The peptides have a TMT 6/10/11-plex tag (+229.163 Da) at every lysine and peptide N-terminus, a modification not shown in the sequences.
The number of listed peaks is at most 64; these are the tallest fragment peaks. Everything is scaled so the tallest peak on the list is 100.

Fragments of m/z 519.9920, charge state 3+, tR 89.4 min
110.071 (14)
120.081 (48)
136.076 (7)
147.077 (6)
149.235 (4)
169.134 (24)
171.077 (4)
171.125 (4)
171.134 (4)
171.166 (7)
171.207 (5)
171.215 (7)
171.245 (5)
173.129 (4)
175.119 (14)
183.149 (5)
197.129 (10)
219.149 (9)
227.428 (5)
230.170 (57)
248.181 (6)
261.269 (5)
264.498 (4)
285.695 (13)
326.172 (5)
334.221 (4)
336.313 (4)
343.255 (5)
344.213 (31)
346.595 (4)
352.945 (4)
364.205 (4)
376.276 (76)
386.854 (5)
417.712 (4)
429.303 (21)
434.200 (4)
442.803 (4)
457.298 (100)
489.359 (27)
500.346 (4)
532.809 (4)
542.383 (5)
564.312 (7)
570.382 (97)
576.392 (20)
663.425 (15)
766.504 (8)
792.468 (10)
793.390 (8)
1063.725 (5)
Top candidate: NILPVESSLK (firm, 99%)
Chemical formula: C65[13C]8H126N14[15N]2O20
Share of listed intensity explained: 67%
Backbone bonds with an ion: 8 of 9
Protein: Myocardin-related transcription factor A (MRTFA, Q969V6)
Residues: 87-96
Taxon: Homo sapiens
Residues the ladder does not order: P4-V5
Assigned peaks: int(PV-CO) at 169.134; int(PV) at 197.129; whole tag at 230.170; int(PVE) at 326.172; b1 at 344.213; y1 at 376.276; a2 at 429.303; b2 at 457.298; y2 at 489.359; a3 at 542.383; b3 at 570.382; y3 at 576.392; y4 at 663.425; b5 at 766.504; y5 at 792.468

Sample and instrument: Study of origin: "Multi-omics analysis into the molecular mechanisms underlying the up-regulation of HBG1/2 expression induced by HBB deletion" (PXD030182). The sample material stems from Homo sapiens. Recorded for this sample: strain: HUDEP2; material: cells; mixed conditions: wild type and HBB knockout. Proteins were subjected to digestion with trypsin. Instrument used: LTQ Orbitrap. Fragmentation used: HCD.